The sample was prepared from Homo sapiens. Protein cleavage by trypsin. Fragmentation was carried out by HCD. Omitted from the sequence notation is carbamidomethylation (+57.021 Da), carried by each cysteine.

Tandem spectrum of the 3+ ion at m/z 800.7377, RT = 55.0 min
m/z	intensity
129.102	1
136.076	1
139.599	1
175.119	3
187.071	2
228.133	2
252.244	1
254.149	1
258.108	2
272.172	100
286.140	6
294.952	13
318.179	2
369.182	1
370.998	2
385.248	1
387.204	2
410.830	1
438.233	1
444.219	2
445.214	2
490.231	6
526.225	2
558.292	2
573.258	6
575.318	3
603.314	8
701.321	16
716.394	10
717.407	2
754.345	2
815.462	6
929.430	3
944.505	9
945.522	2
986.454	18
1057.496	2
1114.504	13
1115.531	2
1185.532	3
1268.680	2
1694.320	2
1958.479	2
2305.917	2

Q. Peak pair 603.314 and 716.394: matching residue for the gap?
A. The step is 113.080; leucine or isoleucine (L/I) has residue mass 113.084 and matches it.

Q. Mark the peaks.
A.
175.12: y1 +R
272.17: y2 +P
387.20: y3 +D
444.22: y4 +G
573.26: y5 +E
701.32: y6 +Q
929.43: y8 +EV
986.45: y9 +G
1057.50: y10 +A
1114.50: y11 +G
1185.53: y12 +A
1115.53: y22²⁺
286.14: b3 +LGD
490.23: b5 +FG
603.31: b6 +L
716.39: b7 +L
815.46: b8 +V
944.51: b9 +E
369.18: y3-H2O
1268.68: b13-H2O
575.32: a6
187.07: int. GE
228.13: int. VQ
258.11: int. QE
318.18: int. FGL

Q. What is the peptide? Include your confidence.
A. LGDFGLLVELGTAGAGEVQEGDPR
Est. probability: 99%

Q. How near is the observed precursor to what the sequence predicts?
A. Theoretical m/z = 800.7396, thus error = -2.3 ppm.